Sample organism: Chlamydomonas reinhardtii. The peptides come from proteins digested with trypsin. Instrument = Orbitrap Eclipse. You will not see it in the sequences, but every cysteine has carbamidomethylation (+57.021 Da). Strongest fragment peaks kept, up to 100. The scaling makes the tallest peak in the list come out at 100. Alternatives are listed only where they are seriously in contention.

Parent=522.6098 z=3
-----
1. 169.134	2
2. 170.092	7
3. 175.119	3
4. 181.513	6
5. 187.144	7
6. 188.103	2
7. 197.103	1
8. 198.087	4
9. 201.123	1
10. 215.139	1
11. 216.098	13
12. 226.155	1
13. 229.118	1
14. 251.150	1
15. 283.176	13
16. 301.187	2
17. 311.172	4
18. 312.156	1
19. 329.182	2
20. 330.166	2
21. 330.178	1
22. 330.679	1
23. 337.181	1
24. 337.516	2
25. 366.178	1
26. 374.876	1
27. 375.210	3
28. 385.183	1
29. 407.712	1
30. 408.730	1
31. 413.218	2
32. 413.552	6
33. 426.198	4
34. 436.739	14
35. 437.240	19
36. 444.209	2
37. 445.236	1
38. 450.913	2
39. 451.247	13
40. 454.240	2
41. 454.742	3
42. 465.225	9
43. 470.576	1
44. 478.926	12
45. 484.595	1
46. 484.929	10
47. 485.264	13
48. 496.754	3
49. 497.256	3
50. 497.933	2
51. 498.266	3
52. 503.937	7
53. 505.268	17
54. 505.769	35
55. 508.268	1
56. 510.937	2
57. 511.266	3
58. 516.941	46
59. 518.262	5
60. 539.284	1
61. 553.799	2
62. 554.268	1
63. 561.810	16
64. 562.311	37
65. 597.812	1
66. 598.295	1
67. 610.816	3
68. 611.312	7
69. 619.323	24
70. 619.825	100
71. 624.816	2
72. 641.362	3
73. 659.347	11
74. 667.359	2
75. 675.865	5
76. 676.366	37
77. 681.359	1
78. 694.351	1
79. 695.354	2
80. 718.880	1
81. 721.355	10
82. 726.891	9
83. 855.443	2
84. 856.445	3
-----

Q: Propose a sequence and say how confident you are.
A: GGTIDLHGRPATQSR
Probability correct: 0.99
Not ruled out: none

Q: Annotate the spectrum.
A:
mz,ion
175.119,y1
659.347,y6
330.178,y6^2
436.739,y8^2
505.268,y9^2
561.810,y10^2
619.323,y11^2
675.865,y12^2
450.913,y12^3
484.595,y13^3
216.098,b3
329.182,b4
444.209,b5
694.351,b7
454.240,b9^2
855.443,y8-NH3
496.754,y9-NH3^2
610.816,y11-NH3^2
667.359,y12-NH3^2
198.087,b3-H2O
311.172,b4-H2O
426.198,b5-H2O
539.284,b6-H2O
445.236,b9-H2O^2
188.103,a3
301.187,a4
312.156,TID-H2O internal
330.166,TID internal
366.178,DLH internal
497.256,y9-NH3^2 13C